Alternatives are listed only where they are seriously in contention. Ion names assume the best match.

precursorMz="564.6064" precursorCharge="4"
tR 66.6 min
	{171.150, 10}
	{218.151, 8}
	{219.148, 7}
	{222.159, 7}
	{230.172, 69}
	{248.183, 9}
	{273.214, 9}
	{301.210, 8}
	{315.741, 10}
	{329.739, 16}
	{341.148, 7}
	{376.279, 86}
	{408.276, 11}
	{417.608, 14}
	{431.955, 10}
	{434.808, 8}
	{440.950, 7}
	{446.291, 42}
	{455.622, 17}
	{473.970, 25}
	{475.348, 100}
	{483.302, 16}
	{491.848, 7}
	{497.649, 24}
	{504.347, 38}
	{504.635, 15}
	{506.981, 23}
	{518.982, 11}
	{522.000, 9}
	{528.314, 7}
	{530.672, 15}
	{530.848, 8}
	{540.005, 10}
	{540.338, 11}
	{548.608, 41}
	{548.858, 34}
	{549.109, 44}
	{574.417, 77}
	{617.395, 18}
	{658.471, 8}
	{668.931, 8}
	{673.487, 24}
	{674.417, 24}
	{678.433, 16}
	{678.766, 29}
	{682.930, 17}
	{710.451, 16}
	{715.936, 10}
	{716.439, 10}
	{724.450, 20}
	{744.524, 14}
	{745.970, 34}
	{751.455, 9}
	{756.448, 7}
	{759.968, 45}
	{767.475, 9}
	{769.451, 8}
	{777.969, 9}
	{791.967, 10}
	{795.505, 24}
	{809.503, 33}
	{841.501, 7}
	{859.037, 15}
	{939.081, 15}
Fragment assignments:
y1 376.279
y2 475.348
y3 574.417
y4 673.487
y5 744.524
b1 301.210
b2 658.471
b2^2 329.739
b4^2 434.808
b7^3 417.608
b8^2 682.930
b8^3 455.622
b9^2 756.448
b9^3 504.635
b10^2 791.967
b10^3 528.314
b11^2 841.501
b5-NH3^2 504.347
b7-NH3^2 617.395
b8-NH3^2 674.417
a1 273.214
precursor-CH4SO^4 548.608
internal PEN 341.148
whole tag 230.172
precursor-CH4SO^4 iso1 548.858
precursor-CH4SO^4 iso2 549.109
ID: (+229.16)-AK(+229.16)PLRPENM(+15.99)AVVVK(+229.16) 98%
Molecular formula: C93[13C]12H182N23[15N]3O25S
Theoretical neutral mass: 2254.3804 Da
Mass error: +7.1 ppm
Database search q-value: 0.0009
Source protein: Electron-transferring-flavoprotein dehydrogenase (Dhaf_2774, B8FX79)
Location: 173-186
Precursor neutral mass: 2254.396 Da
Cleavage: one end was not made by the enzyme

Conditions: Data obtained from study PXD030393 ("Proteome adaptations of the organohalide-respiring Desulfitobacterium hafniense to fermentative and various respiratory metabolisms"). The sample originates from Desulfitobacterium hafniense DCB-2. Sample conditions: strain: DCB-2; material: cells; extract: OFF-Gel peptide fraction; fraction: 12. Protein cleavage by trypsin. Fragmentation was carried out by HCD, with Orbitrap Fusion Lumos as the instrument.